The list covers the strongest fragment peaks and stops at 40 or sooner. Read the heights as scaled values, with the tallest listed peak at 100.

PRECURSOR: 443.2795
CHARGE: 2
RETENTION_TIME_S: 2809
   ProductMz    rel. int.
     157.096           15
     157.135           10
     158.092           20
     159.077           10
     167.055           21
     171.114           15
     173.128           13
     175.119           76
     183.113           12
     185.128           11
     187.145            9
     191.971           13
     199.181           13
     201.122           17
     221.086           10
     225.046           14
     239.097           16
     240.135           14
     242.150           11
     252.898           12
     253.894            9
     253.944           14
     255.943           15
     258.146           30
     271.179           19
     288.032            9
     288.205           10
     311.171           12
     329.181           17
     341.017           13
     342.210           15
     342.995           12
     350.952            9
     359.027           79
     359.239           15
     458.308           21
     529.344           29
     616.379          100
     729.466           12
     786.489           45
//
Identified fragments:
175.119 → y1 +R
288.205 → y2 +L
359.239 → y3 +A
458.308 → y4 +V
529.344 → y5 +A
616.379 → y6 +S
729.466 → y7 +I
786.489 → y8 +G
157.096 → b2 +VG
158.092 → y1-NH3
271.179 → y2-NH3
342.210 → y3-NH3
157.135 → internal AL-CO
159.077 → internal SA
171.114 → internal GI
173.128 → internal IS-CO
183.113 → internal IS-H2O
185.128 → internal AL
201.122 → internal IS
240.135 → internal GIS-H2O
242.150 → internal AVA
258.146 → internal GIS
329.181 → internal GISA
Best candidate: VGISAVALR
How sure: 0.99
Mods: none; Chemical formula: C39H72N12O11; Calculated mass: 884.5444 Da; Matched intensity: 66%; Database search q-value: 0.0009; From protein: Pappalysin-2 (PAPPA2, Q9BXP8); Protein's organism: Homo sapiens; Precursor neutral mass: 884.544 Da; Residues whose order the peaks leave open: none

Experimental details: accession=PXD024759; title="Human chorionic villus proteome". Biological source: Homo sapiens. The sample: material: chorionic villus. The digestion used trypsin. The instrument in this experiment was Q Exactive.